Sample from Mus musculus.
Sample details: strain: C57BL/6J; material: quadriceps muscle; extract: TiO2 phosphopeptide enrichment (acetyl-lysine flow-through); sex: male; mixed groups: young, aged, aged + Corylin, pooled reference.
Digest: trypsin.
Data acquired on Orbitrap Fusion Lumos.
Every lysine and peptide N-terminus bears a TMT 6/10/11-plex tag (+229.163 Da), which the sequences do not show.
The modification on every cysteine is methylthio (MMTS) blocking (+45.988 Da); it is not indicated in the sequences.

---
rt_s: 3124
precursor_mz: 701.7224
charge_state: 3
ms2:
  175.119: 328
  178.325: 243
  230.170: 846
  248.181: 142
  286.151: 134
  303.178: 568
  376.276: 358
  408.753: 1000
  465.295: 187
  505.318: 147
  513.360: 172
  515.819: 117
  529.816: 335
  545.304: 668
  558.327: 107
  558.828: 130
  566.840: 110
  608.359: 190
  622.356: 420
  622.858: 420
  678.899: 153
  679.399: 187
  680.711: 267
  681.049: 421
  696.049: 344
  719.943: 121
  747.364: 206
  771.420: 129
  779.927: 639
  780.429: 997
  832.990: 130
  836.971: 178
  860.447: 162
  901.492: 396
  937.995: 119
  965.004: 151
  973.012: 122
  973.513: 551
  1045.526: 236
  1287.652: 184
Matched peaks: y1 = 175.119 | whole tag = 230.170 | y2-NH3 = 286.151 | y2 = 303.178 | b3^2+ = 408.753 | b4^2+ = 465.295 | b5^2+ = 529.816 | y4 = 545.304 | b6^2+ = 558.327 | b6^2+ isotope = 558.828 | b7^2+ = 622.356 | b7^2+ isotope = 622.858 | b8^2+ = 678.899 | b8^2+ isotope = 679.399 | precursor-NH3^3+ = 696.049 | y6 = 747.364 | b10-NH3^2+ = 771.420 | b10^2+ = 779.927 | b10^2+ isotope = 780.429 | y7 = 860.447 | y9 = 1045.526 | y11 = 1287.652
Best match: NKDLEGQLSDLEQR
Posterior probability: 99%
Modified residues: only the fixed ones; Molecular formula: C83[13C]8H153N23[15N]2O31; Theoretical neutral mass: 2102.1373 Da; Mass error: +3.8 ppm; Explained intensity: 68%; Backbone bonds with an ion: 9 of 13; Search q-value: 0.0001; Protein match: Homer protein homolog 1 (Homer1, Q9Z2Y3); Position in protein: 310-323; Organism: Mus musculus; Neutral mass: 2102.145 Da; Order not fixed by the main ion series: N1-D3, S9-D10, L11-E12